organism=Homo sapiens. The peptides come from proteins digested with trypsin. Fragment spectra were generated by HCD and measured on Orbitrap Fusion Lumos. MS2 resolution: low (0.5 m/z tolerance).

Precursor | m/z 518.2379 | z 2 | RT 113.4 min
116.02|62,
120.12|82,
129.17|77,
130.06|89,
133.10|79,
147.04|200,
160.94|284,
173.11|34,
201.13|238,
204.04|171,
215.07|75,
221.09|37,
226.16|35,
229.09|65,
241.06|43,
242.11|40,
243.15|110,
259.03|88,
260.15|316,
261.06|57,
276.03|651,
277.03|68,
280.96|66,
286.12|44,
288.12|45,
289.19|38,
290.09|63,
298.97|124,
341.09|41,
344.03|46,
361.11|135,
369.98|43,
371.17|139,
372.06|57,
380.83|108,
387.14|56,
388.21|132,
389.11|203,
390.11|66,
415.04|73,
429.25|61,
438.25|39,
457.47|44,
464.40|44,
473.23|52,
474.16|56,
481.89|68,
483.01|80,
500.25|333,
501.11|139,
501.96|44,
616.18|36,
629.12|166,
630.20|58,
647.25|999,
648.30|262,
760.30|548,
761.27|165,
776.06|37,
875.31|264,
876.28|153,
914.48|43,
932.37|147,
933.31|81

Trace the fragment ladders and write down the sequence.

From precursor m/z 518.2379 and charge 2+, the neutral mass comes to 1034.461 Da.

The y ions, taken from the C-terminus, build up from water plus a proton (19.018):
y1 147.04: +128.02 = K/Q
y2 260.15: +113.11 = L/I
y(n) 647.25: +387.10 = a gap, not read here
MH+ - last y ion: 388.22 = a gap, not read here

These singly charged ions give only part of the sequence: [gap 388.22][gap 387.10]L(K/Q). I and L are not distinguished.

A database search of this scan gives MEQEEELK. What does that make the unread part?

388.22 Da is MEQ, whose residues add up to 388.142.
387.10 Da is EEE, whose residues add up to 387.128.
Its calculated mass is 1034.459 Da, and the precursor gives 1034.461.

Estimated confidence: strong, 90%
Peaks accounted for:
- 647.25: y5
- 500.25: y4-H2O or b4-H2O
- 260.15: y2
- 648.30: y5+i
- 389.11: b3 or y3
- 147.04: y1
- 629.12: b5-H2O
- 371.17: y3-H2O or b3-H2O
- 361.11: a3
- 388.21: y6^2
- 243.15: y2-NH3 or b2-H2O
- 130.06: y1-NH3
- 261.06: b2